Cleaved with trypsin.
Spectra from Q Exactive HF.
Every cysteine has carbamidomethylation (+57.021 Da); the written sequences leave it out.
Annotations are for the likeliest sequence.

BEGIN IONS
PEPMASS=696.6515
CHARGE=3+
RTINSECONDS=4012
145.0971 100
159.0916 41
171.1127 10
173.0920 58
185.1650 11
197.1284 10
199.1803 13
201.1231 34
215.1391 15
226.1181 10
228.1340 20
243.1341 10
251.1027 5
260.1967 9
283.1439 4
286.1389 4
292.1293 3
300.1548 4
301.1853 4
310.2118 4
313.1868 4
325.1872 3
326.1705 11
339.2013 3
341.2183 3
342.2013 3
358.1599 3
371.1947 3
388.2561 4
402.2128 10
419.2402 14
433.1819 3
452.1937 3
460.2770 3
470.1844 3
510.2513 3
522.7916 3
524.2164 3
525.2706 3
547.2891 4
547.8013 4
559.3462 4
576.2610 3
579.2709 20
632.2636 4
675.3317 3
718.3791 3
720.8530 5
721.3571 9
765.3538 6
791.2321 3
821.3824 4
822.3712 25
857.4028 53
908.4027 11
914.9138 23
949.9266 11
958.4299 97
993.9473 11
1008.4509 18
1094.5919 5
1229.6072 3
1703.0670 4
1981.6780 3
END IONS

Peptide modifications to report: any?
Yes. Modification(s): deamidation on N4.

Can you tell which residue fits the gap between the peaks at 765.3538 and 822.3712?
The interval measures 57.0174 and matches glycine (G), residue mass 57.0215.

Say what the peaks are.
419.2402 -> y3, 579.2709 -> y4, 765.3538 -> y5, 822.3712 -> y6, 1008.4509 -> y7, 720.8530 -> y10^2, 857.4028 -> y13^2, 914.9138 -> y14^2, 958.4299 -> y15^2, 993.9473 -> y16^2, 173.0920 -> b2, 402.2128 -> y3-17, 145.0971 -> a2, 159.0916 -> imm. W, 721.3571 -> y10^2 13C

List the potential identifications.
TASN(deam)GTDRYIWGWCPFR - 99%

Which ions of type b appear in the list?
b2.

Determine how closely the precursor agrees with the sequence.
By calculation the m/z is 696.6513, which means an error of +0.3 ppm.